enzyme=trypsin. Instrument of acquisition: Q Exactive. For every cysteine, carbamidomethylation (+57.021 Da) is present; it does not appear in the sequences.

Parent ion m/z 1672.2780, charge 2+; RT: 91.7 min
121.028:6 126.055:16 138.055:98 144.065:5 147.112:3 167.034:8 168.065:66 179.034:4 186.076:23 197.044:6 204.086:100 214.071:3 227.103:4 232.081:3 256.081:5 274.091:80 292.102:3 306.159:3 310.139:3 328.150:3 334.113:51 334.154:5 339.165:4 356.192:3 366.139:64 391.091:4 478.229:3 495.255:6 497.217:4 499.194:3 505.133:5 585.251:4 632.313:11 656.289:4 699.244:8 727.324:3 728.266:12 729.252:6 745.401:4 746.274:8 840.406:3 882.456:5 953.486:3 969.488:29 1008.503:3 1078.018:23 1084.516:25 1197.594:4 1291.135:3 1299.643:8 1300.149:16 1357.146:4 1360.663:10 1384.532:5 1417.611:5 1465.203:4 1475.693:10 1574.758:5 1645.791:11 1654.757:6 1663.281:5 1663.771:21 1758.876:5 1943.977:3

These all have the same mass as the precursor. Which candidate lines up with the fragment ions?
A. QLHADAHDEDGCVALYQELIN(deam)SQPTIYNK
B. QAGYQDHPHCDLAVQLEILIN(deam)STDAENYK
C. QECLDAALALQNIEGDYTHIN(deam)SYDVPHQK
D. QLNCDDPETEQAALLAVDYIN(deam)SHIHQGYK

D. b and y ion matches: 1 for A, 1 for B, 1 for C and 17 for D.

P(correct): 0.99
Labelled peaks:
- y1, 147.112
- int PET-H2O, 310.139
- int PET, 328.150
- b3-NH3, 339.165
- b3, 356.192
- int CDD, 391.091
- y4-NH3, 478.229
- y4, 495.255
- b4-NH3, 499.194
- int NCDD, 505.133
- int PETEQ, 585.251
- y5, 632.313
- int PETEQA, 656.289
- b6-H2O, 728.266
- b6-NH3, 729.252
- y6, 745.401
- b6, 746.274
- y7, 882.456
- y8, 969.488
- y9, 1084.516
- y10, 1197.594
- y23-NH3^2, 1291.135
- y23^2, 1299.643
- y23^2 13C, 1300.149
- y24^2, 1357.146
- y11, 1360.663
- b12-NH3, 1384.532
- y12, 1475.693
- y13, 1574.758
- y14, 1645.791
- parent-H2O^2, 1663.281
- parent-NH3^2, 1663.771
- y15, 1758.876